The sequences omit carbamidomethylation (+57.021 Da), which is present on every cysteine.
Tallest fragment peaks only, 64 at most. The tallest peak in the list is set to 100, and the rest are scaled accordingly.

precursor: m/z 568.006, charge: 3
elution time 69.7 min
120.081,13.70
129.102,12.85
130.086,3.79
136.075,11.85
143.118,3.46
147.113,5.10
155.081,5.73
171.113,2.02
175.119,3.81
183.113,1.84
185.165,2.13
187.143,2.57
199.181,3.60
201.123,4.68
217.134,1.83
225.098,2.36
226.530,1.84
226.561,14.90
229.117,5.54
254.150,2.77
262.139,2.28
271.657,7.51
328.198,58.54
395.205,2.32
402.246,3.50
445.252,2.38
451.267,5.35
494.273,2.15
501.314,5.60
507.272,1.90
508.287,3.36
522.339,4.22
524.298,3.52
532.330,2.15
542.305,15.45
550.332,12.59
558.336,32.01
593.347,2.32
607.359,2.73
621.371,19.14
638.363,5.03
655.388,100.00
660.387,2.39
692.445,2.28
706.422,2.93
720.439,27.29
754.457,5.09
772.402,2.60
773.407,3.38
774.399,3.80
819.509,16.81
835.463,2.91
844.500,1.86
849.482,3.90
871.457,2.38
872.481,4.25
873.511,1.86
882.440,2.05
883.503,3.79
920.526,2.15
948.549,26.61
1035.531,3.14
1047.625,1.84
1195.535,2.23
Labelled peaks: 402.246: y3 +NRL; 501.314: y4 +V; 558.336: y5 +G; 655.388: y6 +P; 328.198: y6(2+); 754.457: y7 +V; 883.503: y8 +E; 451.267: b4; 550.332: b5 +V; 621.371: b6 +A; 720.439: b7 +V; 819.509: b8 +V; 948.549: b9 +E; 1047.625: b10 +V; 638.363: y6-17; 217.134: b4-18(2+); 199.181: a2; 522.339: a5; 692.445: a7; 143.118: internal-VA-28; 155.081: internal-PG; 171.113: internal-VA; 183.113: internal-LS-18; 201.123: internal-LS; 225.098: internal-SH; 229.117: internal-VE; 254.150: internal-VPG; 395.205: internal-SHVA
Candidate peptides:
#1 LLSHVAVVEVPGVNRL - high
Elemental formula: C77H132N22O21 | Explained intensity: 70% | Backbone bonds with an ion: 10 of 15 | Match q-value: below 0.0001 | Protein: Phosphotransacetylase (Ferpe_2063, H9UF16) | Protein's organism: Fervidobacterium pennivorans | Observed mass: 1700.996 Da | Peptide ends: one end was not made by the enzyme | Residues the ladder does not order: L1-H4, N14-L16

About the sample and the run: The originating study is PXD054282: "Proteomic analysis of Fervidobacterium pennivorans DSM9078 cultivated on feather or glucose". Derived from Fervidobacterium pennivorans DSM 9078. Conditions of this sample: strain: DSM 9078; genome: CP003260. Proteolysis was carried out with trypsin. Instrument used: Orbitrap Exploris 480.